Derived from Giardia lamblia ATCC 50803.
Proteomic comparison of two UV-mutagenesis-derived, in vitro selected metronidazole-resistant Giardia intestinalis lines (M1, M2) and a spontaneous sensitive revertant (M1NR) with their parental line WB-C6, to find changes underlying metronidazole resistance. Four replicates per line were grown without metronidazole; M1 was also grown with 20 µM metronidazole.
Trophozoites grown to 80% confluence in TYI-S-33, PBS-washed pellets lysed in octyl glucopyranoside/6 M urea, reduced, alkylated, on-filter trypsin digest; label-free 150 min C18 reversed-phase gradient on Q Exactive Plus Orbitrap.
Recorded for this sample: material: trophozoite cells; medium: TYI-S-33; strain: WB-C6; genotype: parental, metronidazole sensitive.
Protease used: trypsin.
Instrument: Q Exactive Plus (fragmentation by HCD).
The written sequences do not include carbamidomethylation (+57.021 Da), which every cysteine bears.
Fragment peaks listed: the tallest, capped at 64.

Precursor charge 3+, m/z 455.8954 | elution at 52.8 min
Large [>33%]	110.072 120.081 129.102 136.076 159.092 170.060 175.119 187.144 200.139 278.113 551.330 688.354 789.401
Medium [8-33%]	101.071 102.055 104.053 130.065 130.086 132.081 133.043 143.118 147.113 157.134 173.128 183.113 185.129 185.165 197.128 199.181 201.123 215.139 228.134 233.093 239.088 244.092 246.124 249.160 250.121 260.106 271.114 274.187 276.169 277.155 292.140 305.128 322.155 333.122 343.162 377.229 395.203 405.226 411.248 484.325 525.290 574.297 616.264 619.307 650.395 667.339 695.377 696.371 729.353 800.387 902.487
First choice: WYNITYNHVR
Match probability: 99%
Precursor mass error: +1.3 ppm | Share of listed intensity explained: 32% | Taxon: Giardia intestinalis | Measured neutral mass: 1364.664 Da | Stretches of unproven order: W1-N3
Labelled peaks:
136.076: imm Y
159.092: imm W
789.401: y6
175.119: y1
688.354: y5
110.072: imm H
525.290: y4
322.155: a2
902.487: y7
411.248: y3
395.203: y6^2
274.187: y2